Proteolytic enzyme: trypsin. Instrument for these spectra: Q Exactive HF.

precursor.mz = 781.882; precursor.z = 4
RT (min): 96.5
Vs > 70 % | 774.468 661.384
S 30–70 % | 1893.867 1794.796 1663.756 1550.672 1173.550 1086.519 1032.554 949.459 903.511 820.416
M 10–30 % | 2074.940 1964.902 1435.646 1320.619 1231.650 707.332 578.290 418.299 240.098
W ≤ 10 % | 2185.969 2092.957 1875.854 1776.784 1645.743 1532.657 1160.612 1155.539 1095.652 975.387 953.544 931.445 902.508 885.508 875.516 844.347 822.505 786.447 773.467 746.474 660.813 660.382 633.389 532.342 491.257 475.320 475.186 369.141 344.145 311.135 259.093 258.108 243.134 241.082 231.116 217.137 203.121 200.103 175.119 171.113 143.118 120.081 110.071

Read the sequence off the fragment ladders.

Precursor neutral mass is 3123.499 Da (m/z 781.882, charge state 4+).

y series, read from the C-terminus, beginning at water plus a proton (19.018):
y1 175.119: +156.101 = R
y? 491.257: +316.138 = a gap that could be C(+57.02) + R
y? 578.290: +87.033 = S
y? 707.332: +129.042 = E
y? 820.416: +113.084 = L/I
y? 949.459: +129.043 = E
y? 1086.519: +137.060 = H
y? 1173.550: +87.031 = S
y? 1320.619: +147.069 = F
y? 1435.646: +115.027 = D
y? 1550.672: +115.026 = D
y? 1663.756: +113.084 = L/I
y? 1794.796: +131.040 = M
y? 1893.867: +99.071 = V
y? 1964.902: +71.035 = A
y? 2092.957: +128.055 = Q
Delta mass, final y ion to intact peptide (MH+): 1031.55 = an unassigned stretch

Stepping through the b ions from the N-terminus, beginning from a proton (1.007):
b1 418.299: +417.292 = L/I with the terminal +304.21
b2 475.320: +57.021 = G
b3 532.342: +57.022 = G
b4 661.384: +129.042 = E
b5 774.468: +113.084 = L/I
b6 903.511: +129.043 = E
b7 1032.554: +129.043 = E
b8 1160.612: +128.058 = Q
b9 1231.650: +71.038 = A

The steps fix (+304.21)-LGGELEEQAVMLDDFSHELES<gap 316.138>R, where a mass stands for residues that they leave open. Any L could be I.

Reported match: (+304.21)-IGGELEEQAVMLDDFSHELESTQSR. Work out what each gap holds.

316.138 = TQS (calculated 316.138)
Calculated mass 3123.499 Da; observed 3123.499 Da.

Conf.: 99%
Identified fragments: 175.119 -> y1 +R, 491.257 -> y4 +TQS, 578.290 -> y5 +S, 707.332 -> y6 +E, 820.416 -> y7 +L, 949.459 -> y8 +E, 1086.519 -> y9 +H, 1173.550 -> y10 +S, 1320.619 -> y11 +F, 660.813 -> y11++, 1435.646 -> y12 +D, 1550.672 -> y13 +D, 1663.756 -> y14 +L, 1794.796 -> y15 +M, 1893.867 -> y16 +V, 1964.902 -> y17 +A, 2092.957 -> y18 +Q, 418.299 -> b1 +(+304.21)-I, 475.320 -> b2 +G, 532.342 -> b3 +G, 661.384 -> b4 +E, 774.468 -> b5 +L, 903.511 -> b6 +E, 1032.554 -> b7 +E, 1160.612 -> b8 +Q, 1231.650 -> b9 +A, 931.445 -> y8-H2O, 1155.539 -> y10-H2O, 1532.657 -> y13-H2O, 1645.743 -> y14-H2O, 1776.784 -> y15-H2O, 1875.854 -> y16-H2O, 2074.940 -> y18-H2O, 885.508 -> b6-H2O, 633.389 -> a4, 746.474 -> a5, 875.516 -> a6, 143.118 -> int AV-CO, 171.113 -> int AV, 200.103 -> int QA, 203.121 -> int VM-CO, 231.116 -> int VM, 240.098 -> int EQ-H2O, 241.082 -> int EE-H2O, 243.134 -> int EL, 258.108 -> int EQ, 259.093 -> int EE, 344.145 -> int LDD, 475.186 -> int MLDD, 110.071 -> immonium H, 120.081 -> immonium F